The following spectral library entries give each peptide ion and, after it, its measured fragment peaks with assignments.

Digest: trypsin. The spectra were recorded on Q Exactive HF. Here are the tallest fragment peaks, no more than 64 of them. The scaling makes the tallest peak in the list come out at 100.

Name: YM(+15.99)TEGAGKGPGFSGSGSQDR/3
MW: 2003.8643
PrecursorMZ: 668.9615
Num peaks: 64
120.081 9 imm(F)
125.765 4
127.087 6
129.102 87
130.086 10
136.063 9
136.075 66 imm(Y)
141.101 5
147.112 12
152.056 16
152.069 4
155.081 9
159.076 4
169.133 5
173.129 6
175.119 27 y1
186.123 29
199.107 5
203.102 9
213.085 6
217.081 7
218.837 5
218.856 4
219.112 17
221.101 5
230.081 100
230.159 5
243.142 4 internal-GKG
244.129 5
246.936 5
247.106 13 b2-CH4SO
249.095 9
265.116 5
275.169 5
288.119 13 internal-TEG
296.171 6
311.107 20 b2
323.121 5
359.159 7
363.196 5
364.124 13
367.202 4
386.204 5
445.198 5
544.280 9
549.202 4
562.255 9 y5
601.305 5
640.304 4 y13++
649.290 10 y6
662.304 6
706.303 20 y7
732.844 7 y16++
733.332 5
759.371 6
793.341 28 y8
858.426 6
859.435 8
869.429 5
940.403 16 y9
997.431 12 y10
1094.471 22
1151.507 39 y12
1989.051 5
Match confidence: confident

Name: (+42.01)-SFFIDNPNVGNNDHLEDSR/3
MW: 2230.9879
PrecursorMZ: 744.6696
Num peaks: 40
120.081 100 imm(F)
141.103 5
167.081 4
169.097 10
173.127 3
175.120 5 y1
184.109 5 internal-NP-CO
185.093 3
186.088 4
188.070 5
201.123 3
205.099 3
212.103 20 internal-NP
233.166 6 internal-FI-CO
259.108 31 b2-H2O
261.161 3 internal-FI
262.122 5
262.151 42 y2
267.148 6
277.118 15 b2
297.149 3
311.170 6 internal-PNV
315.131 5
316.149 5
316.188 4
319.927 3
377.180 6 y3
411.224 3
420.227 3
424.187 11 b3
506.221 7 y4
538.219 3
585.286 12
756.362 11 y6
871.392 4 y7
878.480 6
985.434 3 y8
1156.496 17 y10
1255.563 4 y11
1256.584 4
Match confidence: confident

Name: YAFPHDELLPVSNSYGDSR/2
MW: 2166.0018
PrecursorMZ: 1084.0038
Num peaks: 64
120.081 29 imm(F)
126.054 5
129.102 11
136.076 18 imm(Y)
138.054 9
166.061 6
169.096 4
169.133 5 internal-PV-CO
175.118 11 y1
187.087 5
197.128 12 internal-PV
204.086 6
207.111 4 a2
207.125 8 internal-PH-CO
212.103 5
216.144 9
232.128 5
235.116 29 internal-PH
240.129 5
245.126 5 y2-NH3
253.092 12 internal-HD
262.122 7
262.151 80 y2
295.143 11
296.196 6
350.144 25 internal-PHD
364.120 4
364.168 6 b3-H2O
375.102 4
382.133 6 internal-HDE
410.130 5
428.250 8
451.189 5
479.188 18 internal-PHDE
495.220 10 internal-HDEL
564.278 13
574.261 5
592.271 25 internal-PHDEL
593.266 6
608.300 5
677.363 7
705.362 18
706.354 8
731.326 4
746.515 4
860.354 13 b7
868.339 4 y8-NH3
885.367 8 y8
973.436 7 b8
1064.455 5 y10-NH3
1065.490 5
1071.500 5
1081.488 100 y10
1086.511 8 b9
1131.029 4
1194.583 20 y11
1195.564 11
1307.645 10 y12
1418.703 4 y13-H2O
1436.678 8 y13
1437.707 9
1551.728 18 y14
1552.712 9
1688.773 7 y15
Match confidence: confident

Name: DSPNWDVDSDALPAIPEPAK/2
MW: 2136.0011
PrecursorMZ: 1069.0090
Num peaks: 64
120.081 5
129.103 8 y1-H2O
130.087 3 y1-NH3
136.076 6
138.055 3
141.102 8 internal-PA-CO
147.113 13 y1
159.092 7 imm(W)
167.082 6
169.097 13 internal-PA
182.081 4
184.109 7 internal-PN-CO
187.108 7
199.109 8 internal-PE-CO
200.139 3 y2-H2O
212.103 54 internal-PN
215.138 3
218.150 5 y2
226.120 3
227.103 23 internal-PE
229.131 4
245.114 9
254.188 4
274.104 3 internal-SDA
282.181 11 internal-ALP
297.193 7 y3-H2O
301.128 4 internal-NW
315.203 100 y3
324.157 5 internal-PEP
370.189 7
381.159 3
389.132 5 internal-DSDA
395.193 7 internal-PEPA
396.149 5 b4-H2O
398.184 9 internal-PNW
407.192 6
414.161 6 b4
426.238 5 y4-H2O
444.248 4 y4
453.199 8
457.218 3
496.179 12
502.214 5
505.275 3
508.277 7 internal-PAIPE
513.210 30 internal-PNWD
523.287 3 y5-H2O
541.204 5
541.299 100 y5
600.241 11 b5
603.226 5
612.277 4 internal-PNWDV
654.382 8 y6
670.304 3
679.294 5
716.313 3
727.305 5 internal-PNWDVD
814.336 3 b7
822.474 48 y8
935.551 5 y9
1006.596 4 y10
1208.644 3 y12
1323.668 6 y13
1537.764 5 y15
Match confidence: confident

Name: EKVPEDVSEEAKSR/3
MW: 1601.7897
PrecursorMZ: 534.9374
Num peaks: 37
129.094 10
129.103 100
135.630 9
136.076 15
147.113 10
175.120 15 y1
199.107 27
218.386 14
222.124 13
223.108 25
227.102 17
234.145 12
240.134 60 b2-H2O
258.147 8 b2
299.060 28
302.797 9
321.198 11
339.202 17 b3-H2O
340.269 7
342.128 47 internal-PED
357.214 32 b3
397.533 9
441.191 11
461.283 18 y4
503.759 14
511.267 9
532.375 9
590.324 13 y5
678.788 9
719.370 14 y6
739.391 16
806.397 37 y7
905.471 16 y8
965.156 9
990.841 9
1020.493 17 y9
1149.557 19 y10
Match confidence: confident

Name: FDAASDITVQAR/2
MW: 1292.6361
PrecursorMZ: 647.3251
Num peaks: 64
120.081 100 imm(F)
129.102 63
130.050 8
130.086 15
136.076 42
143.081 7
147.113 13
155.081 9
156.077 14
158.092 8 y1-NH3
159.077 11
159.091 12
159.113 8
167.082 10
173.092 8
173.129 17
175.119 39 y1
176.082 23
183.113 7
183.149 14
186.123 8
187.071 13
187.144 7
191.117 9
198.086 7
199.107 9
200.141 8
201.123 15
211.144 10
212.103 19
217.098 15
221.104 69
226.118 8
226.156 8
228.135 8
228.170 12
235.108 24 a2
249.098 68
258.110 8 internal-DAA
263.103 78 b2
263.135 9
302.833 11
304.130 15
322.139 8
334.139 30 b3
357.185 8 y3-NH3
433.215 10
451.237 7
473.283 14 y4
488.221 7
506.237 17
574.330 37 y5
593.271 9
650.287 13
687.418 28 y6
802.439 21 y7
836.352 13
889.473 42 y8
902.373 8
950.414 11
960.505 21 y9
1031.543 15 y10
1047.456 18
1146.569 7 y11
Match confidence: confident